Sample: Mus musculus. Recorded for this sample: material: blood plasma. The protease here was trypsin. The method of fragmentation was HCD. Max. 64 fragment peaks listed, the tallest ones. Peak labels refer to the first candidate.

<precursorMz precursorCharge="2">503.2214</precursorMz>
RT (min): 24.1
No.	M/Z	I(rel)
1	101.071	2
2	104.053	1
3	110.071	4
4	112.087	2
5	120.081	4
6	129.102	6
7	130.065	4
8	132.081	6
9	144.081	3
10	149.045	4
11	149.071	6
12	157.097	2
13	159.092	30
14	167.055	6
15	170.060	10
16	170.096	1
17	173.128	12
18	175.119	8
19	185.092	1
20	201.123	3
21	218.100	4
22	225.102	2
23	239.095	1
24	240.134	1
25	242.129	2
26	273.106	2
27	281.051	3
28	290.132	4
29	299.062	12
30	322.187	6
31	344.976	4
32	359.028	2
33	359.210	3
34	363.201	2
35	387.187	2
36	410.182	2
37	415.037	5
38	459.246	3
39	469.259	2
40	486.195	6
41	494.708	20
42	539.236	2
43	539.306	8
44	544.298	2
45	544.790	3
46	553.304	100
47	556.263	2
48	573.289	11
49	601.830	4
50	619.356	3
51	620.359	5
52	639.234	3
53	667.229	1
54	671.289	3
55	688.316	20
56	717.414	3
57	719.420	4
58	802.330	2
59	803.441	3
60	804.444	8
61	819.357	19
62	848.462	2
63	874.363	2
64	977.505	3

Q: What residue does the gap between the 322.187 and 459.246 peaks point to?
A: The spacing of 137.059 matches histidine (H), whose residue mass is 137.059.

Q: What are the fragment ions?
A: {"175.119": "y1", "322.187": "y2", "459.246": "y3", "573.289": "y4", "688.316": "y5", "819.357": "y6", "410.182": "y6++", "556.263": "y4-NH3", "671.289": "y5-NH3", "802.330": "y6-NH3", "667.229": "b5-NH3", "290.132": "a2", "494.708": "precursor-NH3++", "104.053": "imm. M", "110.071": "imm. H", "112.087": "imm. R-NH3", "120.081": "imm. F", "159.092": "imm. W"}

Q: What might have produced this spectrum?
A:
1. WMDNHFR | 99%

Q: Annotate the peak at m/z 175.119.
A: The peak at m/z 175.119 is the ion y1, which here means the last residue (R), charge 1+.

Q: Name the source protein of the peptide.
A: Apolipoprotein C-III (Apoc3, P33622), residues 62 to 68.

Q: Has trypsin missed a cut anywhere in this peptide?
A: No.

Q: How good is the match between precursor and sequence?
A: Theoretical m/z = 503.2216, thus error = -0.4 ppm.